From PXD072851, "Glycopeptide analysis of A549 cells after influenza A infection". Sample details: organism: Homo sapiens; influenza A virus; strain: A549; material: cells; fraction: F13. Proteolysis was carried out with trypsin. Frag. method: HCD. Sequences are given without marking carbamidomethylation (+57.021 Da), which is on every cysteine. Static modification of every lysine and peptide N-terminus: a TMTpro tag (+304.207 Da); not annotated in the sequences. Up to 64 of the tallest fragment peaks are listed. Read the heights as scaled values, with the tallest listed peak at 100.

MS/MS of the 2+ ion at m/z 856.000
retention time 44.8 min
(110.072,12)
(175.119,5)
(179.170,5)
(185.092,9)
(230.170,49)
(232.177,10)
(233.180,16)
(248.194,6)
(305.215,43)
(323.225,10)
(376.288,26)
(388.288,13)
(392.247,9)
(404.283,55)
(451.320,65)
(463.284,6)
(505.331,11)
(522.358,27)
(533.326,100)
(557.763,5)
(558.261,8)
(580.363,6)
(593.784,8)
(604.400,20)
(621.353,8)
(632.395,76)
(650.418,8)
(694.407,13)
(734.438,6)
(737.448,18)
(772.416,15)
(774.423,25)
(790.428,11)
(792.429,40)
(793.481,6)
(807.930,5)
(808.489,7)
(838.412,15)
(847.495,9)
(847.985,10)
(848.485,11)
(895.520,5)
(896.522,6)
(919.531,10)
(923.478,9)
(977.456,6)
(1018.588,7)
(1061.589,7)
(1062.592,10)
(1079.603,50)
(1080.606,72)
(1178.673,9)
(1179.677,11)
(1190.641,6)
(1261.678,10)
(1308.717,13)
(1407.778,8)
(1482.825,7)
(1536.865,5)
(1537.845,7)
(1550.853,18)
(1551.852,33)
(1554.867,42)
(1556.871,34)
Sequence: VEVPSSASQAK
ID confidence: 0.99
Theoretical neutral mass: 1709.9809 Da
Source protein: Isoform 2 of 28S rRNA (cytosine-C(5))-methyltransferase (NSUN5, Q96P11-2)
Neutral mass: 1709.985 Da
Residues whose order the peaks leave open: P4-S5
Assignments:
ion	m/z
int PS	185.092
whole tag	305.215
a1	376.288
b1	404.283
y1	451.320
a2	505.331
y2	522.358
b2	533.326
a3	604.400
b3	632.395
y3	650.418
y4	737.448
y5	808.489
y6	895.520
y6 iso1	896.522
b8	1061.589
b8 iso1	1062.592
y8	1079.603
y9	1178.673
y9 iso1	1179.677